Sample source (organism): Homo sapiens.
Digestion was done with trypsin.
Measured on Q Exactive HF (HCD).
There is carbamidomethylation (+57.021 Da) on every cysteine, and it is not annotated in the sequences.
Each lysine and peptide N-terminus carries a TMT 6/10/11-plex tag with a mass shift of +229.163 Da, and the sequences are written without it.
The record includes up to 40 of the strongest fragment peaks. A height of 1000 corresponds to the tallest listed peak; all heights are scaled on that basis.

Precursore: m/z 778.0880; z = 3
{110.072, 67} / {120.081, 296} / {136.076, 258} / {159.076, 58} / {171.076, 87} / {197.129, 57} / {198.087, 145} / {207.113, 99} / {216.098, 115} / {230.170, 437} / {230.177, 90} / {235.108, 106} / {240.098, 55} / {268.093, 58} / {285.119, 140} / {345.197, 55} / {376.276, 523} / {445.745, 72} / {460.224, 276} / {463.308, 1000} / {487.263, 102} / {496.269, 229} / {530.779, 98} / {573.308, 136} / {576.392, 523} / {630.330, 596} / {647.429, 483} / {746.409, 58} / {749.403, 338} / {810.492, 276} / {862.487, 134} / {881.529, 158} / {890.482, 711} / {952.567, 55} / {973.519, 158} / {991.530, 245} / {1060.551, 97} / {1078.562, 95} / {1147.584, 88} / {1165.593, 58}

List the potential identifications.
1) DDLGFITSSQSAAYAISK - near certain

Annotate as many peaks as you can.
376.28 y1 | 463.31 y2 | 576.39 y3 | 647.43 y4 | 810.49 y5 | 881.53 y6 | 952.57 y7 | 345.20 b1 | 460.22 b2 | 573.31 b3 | 630.33 b4 | 890.48 b6 | 991.53 b7 | 1078.56 b8 | 1165.59 b9 | 973.52 b7-H2O | 1060.55 b8-H2O | 1147.58 b9-H2O | 862.49 a6 | 159.08 internal-SA | 198.09 internal-SQ-H2O | 207.11 internal-AY-CO | 216.10 internal-SQ | 235.11 internal-AY | 120.08 F immonium | 136.08 Y immonium | 230.17 whole tag

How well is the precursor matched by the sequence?
That is an error of +2.5 ppm, since the calculated m/z is 778.0861.

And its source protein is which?
Glucose-6-phosphate exchanger SLC37A4 (SLC37A4, O43826), residues 47 to 64.

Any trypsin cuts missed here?
Zero.

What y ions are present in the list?
y1, y2, y3, y4, y5, y6 and y7.